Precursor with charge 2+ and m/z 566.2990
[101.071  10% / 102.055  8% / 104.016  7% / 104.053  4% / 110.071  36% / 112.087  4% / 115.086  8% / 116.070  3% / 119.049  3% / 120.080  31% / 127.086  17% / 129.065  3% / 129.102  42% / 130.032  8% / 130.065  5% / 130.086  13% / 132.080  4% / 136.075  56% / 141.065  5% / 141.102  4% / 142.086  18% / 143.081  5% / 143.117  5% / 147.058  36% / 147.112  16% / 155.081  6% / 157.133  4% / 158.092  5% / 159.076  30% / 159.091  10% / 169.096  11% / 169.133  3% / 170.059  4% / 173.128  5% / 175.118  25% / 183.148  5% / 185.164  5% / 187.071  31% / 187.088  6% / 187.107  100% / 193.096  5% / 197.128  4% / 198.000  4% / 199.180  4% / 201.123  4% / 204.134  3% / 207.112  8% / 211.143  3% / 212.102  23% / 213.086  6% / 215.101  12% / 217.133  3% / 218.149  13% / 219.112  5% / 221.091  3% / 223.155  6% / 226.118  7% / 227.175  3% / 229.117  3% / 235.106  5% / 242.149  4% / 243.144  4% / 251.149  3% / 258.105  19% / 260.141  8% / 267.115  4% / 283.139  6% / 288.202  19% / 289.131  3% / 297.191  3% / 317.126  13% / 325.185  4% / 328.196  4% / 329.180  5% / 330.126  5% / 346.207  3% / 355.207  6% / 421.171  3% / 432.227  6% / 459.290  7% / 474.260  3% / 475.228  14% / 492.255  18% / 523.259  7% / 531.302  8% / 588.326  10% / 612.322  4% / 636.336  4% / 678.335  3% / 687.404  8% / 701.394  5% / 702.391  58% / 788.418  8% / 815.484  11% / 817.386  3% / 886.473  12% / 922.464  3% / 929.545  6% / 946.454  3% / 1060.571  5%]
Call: AAC(pam)LPLPGYR, probability 90%
Molecular formula: C51H82N14O13S
Theoretical neutral mass: 1130.5906 Da
Matched intensity: 21%
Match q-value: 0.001
Protein match: Plastin-2 (LCP1, P13796)
Protein's organism: Homo sapiens
Neutral mass: 1130.583 Da
Order taken from the database: P5-L6, P7-Y9
Explained peaks:
immonium R-NH3: 112.09
a2: 115.09
immonium Y: 136.08
b2: 143.08
y1-NH3: 158.09
y1: 175.12
a3: 289.13
b3: 317.13
y4-NH3: 475.23
y4: 492.26
y6: 702.39
y7: 815.48

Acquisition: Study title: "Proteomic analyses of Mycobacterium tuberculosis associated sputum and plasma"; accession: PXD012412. The study's record names Mycobacterium tuberculosis and Homo sapiens. The sample: extract: FASP tryptic digest. Proteolysis was carried out with trypsin. Acquisition: HCD on Q Exactive.